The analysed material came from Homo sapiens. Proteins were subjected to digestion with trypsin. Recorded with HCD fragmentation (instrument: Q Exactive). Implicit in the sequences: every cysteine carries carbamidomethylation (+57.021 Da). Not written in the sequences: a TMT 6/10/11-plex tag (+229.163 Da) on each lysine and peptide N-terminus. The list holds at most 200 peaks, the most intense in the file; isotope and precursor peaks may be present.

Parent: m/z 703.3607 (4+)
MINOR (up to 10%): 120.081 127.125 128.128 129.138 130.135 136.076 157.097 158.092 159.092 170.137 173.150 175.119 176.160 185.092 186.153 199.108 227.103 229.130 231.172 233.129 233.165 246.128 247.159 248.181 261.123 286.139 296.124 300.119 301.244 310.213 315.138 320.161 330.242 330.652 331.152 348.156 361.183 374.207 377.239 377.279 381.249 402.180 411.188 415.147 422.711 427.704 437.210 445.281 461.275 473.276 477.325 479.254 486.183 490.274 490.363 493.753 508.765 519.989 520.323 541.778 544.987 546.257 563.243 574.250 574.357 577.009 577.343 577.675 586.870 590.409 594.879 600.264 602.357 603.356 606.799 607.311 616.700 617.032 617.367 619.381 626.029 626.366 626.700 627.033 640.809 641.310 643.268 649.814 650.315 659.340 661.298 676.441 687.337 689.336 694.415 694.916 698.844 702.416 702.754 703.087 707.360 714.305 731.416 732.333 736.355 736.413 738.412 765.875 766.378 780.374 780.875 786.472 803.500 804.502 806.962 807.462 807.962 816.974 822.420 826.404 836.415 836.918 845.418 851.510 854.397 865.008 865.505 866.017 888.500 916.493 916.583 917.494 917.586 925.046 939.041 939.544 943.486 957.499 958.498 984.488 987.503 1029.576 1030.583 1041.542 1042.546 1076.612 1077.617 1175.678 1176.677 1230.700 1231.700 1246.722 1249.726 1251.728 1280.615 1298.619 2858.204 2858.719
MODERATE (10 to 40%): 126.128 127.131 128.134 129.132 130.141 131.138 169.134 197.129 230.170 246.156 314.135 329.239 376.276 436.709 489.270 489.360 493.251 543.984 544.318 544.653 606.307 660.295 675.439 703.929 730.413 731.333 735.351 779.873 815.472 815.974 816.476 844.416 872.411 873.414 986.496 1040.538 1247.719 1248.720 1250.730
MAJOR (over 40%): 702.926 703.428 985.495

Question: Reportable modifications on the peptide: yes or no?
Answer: None to report.

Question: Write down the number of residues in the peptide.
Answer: 23 residues.

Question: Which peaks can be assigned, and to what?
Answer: 120.081 (imm(F)); 126.128 (reporter ion); 127.125 (reporter ion); 127.131 (reporter ion); 128.128 (reporter ion); 128.134 (reporter ion); 129.132 (reporter ion); 129.138 (reporter ion); 130.135 (reporter ion); 130.141 (reporter ion); 131.138 (reporter ion); 136.076 (imm(Y)); 157.097 (internal SP-CO); 158.092 (y1-NH3); 169.134 (internal VP-CO); 170.137 (internal VP-CO iso1); 175.119 (y1); 185.092 (internal SP); 197.129 (internal VP); 199.108 (internal PE-CO); 227.103 (internal PE); 229.130 (y2-NH3); 230.170 (cleaved tag); 231.172 (cleaved tag iso1); 233.129 (internal PY-CO); 246.156 (y2); 247.159 (y2 iso1); 261.123 (internal PY); 296.124 (internal PES-H2O); 300.119 (internal PSD); 310.213 (internal LVP); 314.135 (internal PES); 315.138 (internal PES iso1); 330.652 (y6 2+); 331.152 (y6 2+ iso1); 348.156 (internal SPY); 361.183 (y3); 374.207 (internal PYL); 377.239 (b1); 381.249 (internal PVIA); 411.188 (internal PESP); 415.147 (internal PSDD); 422.711 (y8 2+); 427.704 (b5-H2O 2+); 436.709 (b5 2+); 437.210 (b5 2+ iso1); 473.276 (b2-H2O); 486.183 (internal PSDDA); 493.251 (b6 2+); 493.753 (b6 2+ iso1); 541.778 (b7 2+); 563.243 (y5); 574.250 (internal PESPY); 606.307 (b3); 607.311 (b3 iso1); 640.809 (b9-H2O 2+); 641.310 (b9-H2O 2+ iso1); 643.268 (y6-NH3); 649.814 (b9 2+); 650.315 (b9 2+ iso1); 660.295 (y6); 661.298 (y6 iso1); 687.337 (internal PESPYL); 689.336 (b10-H2O 2+); 707.360 (a4); 714.305 (y7-NH3); 731.333 (y7); 732.333 (y7 iso1); 735.351 (b4); 736.355 (b4 iso1); 779.873 (b11 2+); 780.374 (b11 2+ iso1); 780.875 (b11 2+ iso2); 826.404 (y8-H2O); 836.415 (b12 2+); 836.918 (b12 2+ iso1); 844.416 (y8); 845.418 (y8 iso1); 854.397 (b5-H2O); 872.411 (b5); 873.414 (b5 iso1); 943.486 (y9); 957.499 (a6); 958.498 (a6 iso1); 985.495 (b6); 986.496 (b6 iso1); 987.503 (b6 iso2); 1040.538 (y10); 1041.542 (y10 iso1); 1042.546 (y10 iso2); 1280.615 (b9-H2O); 1298.619 (b9)

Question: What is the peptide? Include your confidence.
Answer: FNDEHIPESPYLVPVIAPSDDAR
How sure: very high

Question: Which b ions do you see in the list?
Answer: b1, b3, b4, b5, b6, b7, b9, b11 and b12.

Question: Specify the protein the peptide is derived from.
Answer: Filamin-B (FLNB, O75369), residues 2266 to 2288.